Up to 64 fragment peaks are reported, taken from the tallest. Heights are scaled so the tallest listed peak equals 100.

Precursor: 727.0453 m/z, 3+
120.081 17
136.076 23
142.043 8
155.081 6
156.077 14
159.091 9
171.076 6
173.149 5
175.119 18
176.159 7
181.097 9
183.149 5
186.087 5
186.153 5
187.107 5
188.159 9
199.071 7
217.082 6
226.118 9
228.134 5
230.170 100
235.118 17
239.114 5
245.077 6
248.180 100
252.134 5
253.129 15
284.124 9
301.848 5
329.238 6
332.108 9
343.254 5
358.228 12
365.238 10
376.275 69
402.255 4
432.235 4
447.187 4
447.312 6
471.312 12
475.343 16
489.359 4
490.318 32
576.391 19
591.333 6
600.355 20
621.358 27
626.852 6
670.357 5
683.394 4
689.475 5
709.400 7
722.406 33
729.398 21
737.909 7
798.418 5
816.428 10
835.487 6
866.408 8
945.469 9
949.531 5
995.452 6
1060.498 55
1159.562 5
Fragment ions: y1 +K[TMT6plex] = 376.275; y2 +N = 490.318; y3 +M = 621.358; y4 +T = 722.406; y5 +L = 835.487; y6 +N = 949.531; b1 +[TMT6plex]-Q = 358.228; b2 +I = 471.312; b3 +E = 600.355; b4 +E = 729.398; b5 +S = 816.428; b6 +E = 945.469; b7 +D = 1060.498; b8 +V = 1159.562; b5-H2O = 798.418; internal-SED = 332.108; tag ion = 230.170
Best hit: [TMT6plex]-QIEESEDVANLTMNK[TMT6plex]
Certainty: 99%
Chemical formula: C86[13C]8H157N21[15N]2O33S
Bond coverage: 14 of 14
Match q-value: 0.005
From protein: Paramyosin (A0A286QYA2)
Residues: 804-818

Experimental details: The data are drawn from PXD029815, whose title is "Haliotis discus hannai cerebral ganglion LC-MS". Source organism: Haliotis discus hannai. Experimental condition: run type: fraction series; material: cerebral ganglion; time of day: 00:00 (group D) and 12:00 (group L) mixed in TMT set. The digesting enzyme was trypsin. Fragment spectra were generated by HCD and measured on LTQ FT.